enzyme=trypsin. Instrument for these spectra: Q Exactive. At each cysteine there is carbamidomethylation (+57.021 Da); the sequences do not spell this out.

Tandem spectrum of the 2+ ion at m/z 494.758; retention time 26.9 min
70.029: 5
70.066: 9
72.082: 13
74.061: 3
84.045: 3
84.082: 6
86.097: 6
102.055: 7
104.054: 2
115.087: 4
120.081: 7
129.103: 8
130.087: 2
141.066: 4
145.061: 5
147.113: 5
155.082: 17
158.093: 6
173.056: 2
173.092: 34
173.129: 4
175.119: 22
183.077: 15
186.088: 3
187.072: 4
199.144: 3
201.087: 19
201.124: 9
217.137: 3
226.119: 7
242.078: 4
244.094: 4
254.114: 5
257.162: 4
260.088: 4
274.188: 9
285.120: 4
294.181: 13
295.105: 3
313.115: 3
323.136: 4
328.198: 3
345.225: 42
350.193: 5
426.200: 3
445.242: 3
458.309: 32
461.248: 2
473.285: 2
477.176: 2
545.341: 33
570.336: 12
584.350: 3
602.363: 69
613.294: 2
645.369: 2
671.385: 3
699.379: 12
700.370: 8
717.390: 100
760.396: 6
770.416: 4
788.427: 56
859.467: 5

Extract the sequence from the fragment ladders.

The 2+ precursor at m/z 494.758 corresponds to a neutral mass of 987.501 Da.

From the C-terminus, the y series, with water plus one proton (19.018) as its origin:
y1 175.119: +156.101 = R
y2 274.188: +99.069 = V
y3 345.225: +71.037 = A
y4 458.309: +113.084 = L/I
y5 545.341: +87.032 = S
y6 602.363: +57.022 = G
y7 717.390: +115.027 = tentatively D
y8 788.427: +71.037 = A
y9 859.467: +71.040 = A
End of the y ladder to MH+: 129.04 = E

So far the sequence reads EAA[115.027]GSLAVR, with masses in place of the unread parts. Read L as L or I.

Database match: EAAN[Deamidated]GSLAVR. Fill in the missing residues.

N[Deamidated] weighs 115.027, for the gap of 115.027.
Calculated mass 987.499 Da; observed 987.501 Da.

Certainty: confident, 99%
Fragment annotation: {"y1": 175.119, "y2": 274.188, "y3": 345.225, "y4": 458.309, "y5": 545.341, "y6": 602.363, "y7": 717.390, "y8": 788.427, "y9": 859.467, "b2": 201.087, "y1-NH3": 158.093, "y2-NH3": 257.162, "y3-NH3": 328.198, "y6-H2O": 584.350, "y7-H2O": 699.379, "y7-NH3": 700.370, "y7-H2O 2+": 350.193, "y8-H2O": 770.416, "b2-H2O": 183.077, "b3-H2O": 254.114, "a1": 102.055, "a2": 173.092, "int GS": 145.061, "int N[Deamidated]G": 173.056, "int SL-CO": 173.129, "int AN[Deamidated]": 187.072, "int SL": 201.124, "int N[Deamidated]GS-H2O": 242.078, "int AN[Deamidated]G": 244.094, "int N[Deamidated]GS": 260.088, "imm. V": 72.082, "imm. E-H2O": 84.045, "imm. L/I": 86.097}